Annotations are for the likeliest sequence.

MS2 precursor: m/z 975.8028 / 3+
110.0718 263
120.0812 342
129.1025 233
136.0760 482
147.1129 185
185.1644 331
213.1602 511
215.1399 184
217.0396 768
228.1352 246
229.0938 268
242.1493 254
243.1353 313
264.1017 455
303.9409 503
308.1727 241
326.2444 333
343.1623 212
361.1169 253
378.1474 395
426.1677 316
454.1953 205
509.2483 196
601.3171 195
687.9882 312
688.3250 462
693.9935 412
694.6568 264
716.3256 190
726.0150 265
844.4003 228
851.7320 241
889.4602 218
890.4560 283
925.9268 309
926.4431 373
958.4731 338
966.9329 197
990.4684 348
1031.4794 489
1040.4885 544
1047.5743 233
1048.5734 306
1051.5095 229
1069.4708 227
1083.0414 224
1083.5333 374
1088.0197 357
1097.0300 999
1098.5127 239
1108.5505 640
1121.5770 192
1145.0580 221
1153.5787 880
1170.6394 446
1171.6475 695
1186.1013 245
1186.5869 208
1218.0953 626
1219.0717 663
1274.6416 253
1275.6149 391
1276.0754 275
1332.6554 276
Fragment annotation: 264.1017: y2 +NM; 378.1474: y3 +N; 308.1727: b3 +VAH; 925.9268: b16(2+); 1040.4885: b18(2+) +QT; 1097.0300: b19(2+) +L; 1153.5787: b20(2+) +L; 1218.0953: b21(2+) +E; 1274.6416: b22(2+) +L; 361.1169: y3-NH3; 716.3256: y6-NH3; 1031.4794: b18-H2O(2+); 1088.0197: b19-H2O(2+); 1145.0580: b20-NH3(2+); 110.0718: imm H
Hits:
- VAHAKEENLSMHQM(ox)LDQTLLELNNM - uncertain, 50%
- VAHAKEENLSM(ox)HQMLDQTLLELNNM - uncertain, 40%
Same sequence; the site is what is uncertain.
Observed mass: 2924.387 Da

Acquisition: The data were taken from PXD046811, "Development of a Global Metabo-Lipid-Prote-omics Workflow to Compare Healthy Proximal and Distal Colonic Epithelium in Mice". The sample derives from Mus musculus. The protein sample was treated with trypsin for digestion. Setup: Q Exactive HF-X, HCD.